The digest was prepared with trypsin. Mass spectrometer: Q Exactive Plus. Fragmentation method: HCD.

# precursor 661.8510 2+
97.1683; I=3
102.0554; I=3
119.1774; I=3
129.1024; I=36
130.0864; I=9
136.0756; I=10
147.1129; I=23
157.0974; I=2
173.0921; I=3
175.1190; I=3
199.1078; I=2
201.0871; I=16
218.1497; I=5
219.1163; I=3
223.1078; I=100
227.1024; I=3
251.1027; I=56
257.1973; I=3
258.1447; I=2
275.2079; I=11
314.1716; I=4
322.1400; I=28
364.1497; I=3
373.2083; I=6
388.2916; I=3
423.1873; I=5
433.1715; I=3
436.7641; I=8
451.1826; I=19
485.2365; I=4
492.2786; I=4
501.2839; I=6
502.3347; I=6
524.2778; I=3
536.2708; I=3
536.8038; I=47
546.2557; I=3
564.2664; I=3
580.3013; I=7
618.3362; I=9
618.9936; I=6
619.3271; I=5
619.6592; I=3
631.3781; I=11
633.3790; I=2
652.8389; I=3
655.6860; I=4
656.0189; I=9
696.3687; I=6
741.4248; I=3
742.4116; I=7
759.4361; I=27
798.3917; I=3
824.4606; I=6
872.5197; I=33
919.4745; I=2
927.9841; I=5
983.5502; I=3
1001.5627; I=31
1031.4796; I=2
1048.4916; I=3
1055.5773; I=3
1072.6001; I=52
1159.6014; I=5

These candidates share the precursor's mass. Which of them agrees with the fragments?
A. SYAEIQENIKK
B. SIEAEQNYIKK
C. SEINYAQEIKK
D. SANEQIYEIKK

SYAEIQENIKK, listed as A. Match counts for b and y ions: 18 for A, 5 for B, 5 for C and 5 for D.

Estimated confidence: high
Fragment matches: 102.0554: immonium E | 129.1024: y1-H2O | 130.0864: y1-NH3 | 136.0756: immonium Y | 147.1129: y1 | 173.0921: internal AE-CO | 201.0871: internal AE | 223.1078: a2 | 251.1027: b2 | 257.1973: y2-H2O | 275.2079: y2 | 314.1716: internal AEI | 322.1400: b3 | 364.1497: internal YAE | 388.2916: y3 | 423.1873: a4 | 433.1715: b4-H2O | 436.7641: y7^2 | 451.1826: b4 | 485.2365: internal IQEN | 492.2786: y8-H2O^2 | 501.2839: y8^2 | 502.3347: y4 | 536.2708: a5 | 536.8038: y9^2 | 546.2557: b5-H2O | 564.2664: b5 | 618.3362: y10^2 | 631.3781: y5 | 741.4248: y6-H2O | 742.4116: y6-NH3 | 759.4361: y6 | 872.5197: y7 | 983.5502: y8-H2O | 1001.5627: y8 | 1048.4916: b9 | 1055.5773: y9-NH3 | 1072.6001: y9